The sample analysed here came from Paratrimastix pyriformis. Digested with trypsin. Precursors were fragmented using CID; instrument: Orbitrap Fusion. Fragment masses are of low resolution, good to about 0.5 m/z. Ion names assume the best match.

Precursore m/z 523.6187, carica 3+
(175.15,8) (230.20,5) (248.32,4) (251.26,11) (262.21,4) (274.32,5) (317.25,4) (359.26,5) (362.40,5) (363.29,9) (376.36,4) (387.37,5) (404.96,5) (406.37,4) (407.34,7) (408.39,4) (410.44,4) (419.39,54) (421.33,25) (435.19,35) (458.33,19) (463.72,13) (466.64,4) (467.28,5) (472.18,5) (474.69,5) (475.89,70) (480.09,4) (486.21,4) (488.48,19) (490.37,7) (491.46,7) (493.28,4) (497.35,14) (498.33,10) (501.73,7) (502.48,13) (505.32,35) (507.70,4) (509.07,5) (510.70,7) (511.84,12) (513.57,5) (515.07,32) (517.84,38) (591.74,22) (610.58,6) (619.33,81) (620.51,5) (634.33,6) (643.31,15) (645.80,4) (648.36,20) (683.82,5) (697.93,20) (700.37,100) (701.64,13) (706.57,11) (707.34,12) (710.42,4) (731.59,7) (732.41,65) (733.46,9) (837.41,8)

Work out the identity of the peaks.
| m/z | ion |
|---|---|
| 175.15 | y1 |
| 359.26 | b1 |
| 387.37 | y3 |
| 419.39 | y7^2+ |
| 435.19 | b5^2+ |
| 463.72 | b6^2+ |
| 472.18 | b2-18 |
| 475.89 | y8^2+ |
| 490.37 | b2 |
| 497.35 | y4-18 |
| 515.07 | y4 |
| 517.84 | precursor-18^3+ |
| 591.74 | b8^2+ |
| 619.33 | b3 |
| 620.51 | b3 13C |
| 643.31 | y5 |
| 648.36 | b9^2+ |
| 697.93 | b10^2+ |
| 700.37 | y6 |
| 732.41 | b4 |
| 733.46 | b4 13C |
| 837.41 | y7 |

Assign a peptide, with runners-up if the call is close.
[TMT6plex]-EMELHGQQLVR
Estimated confidence: 99%
Not ruled out: none close

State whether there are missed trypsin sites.
No missed sites.

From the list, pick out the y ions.
y1, y3, y4, y5, y6, y7 and y8.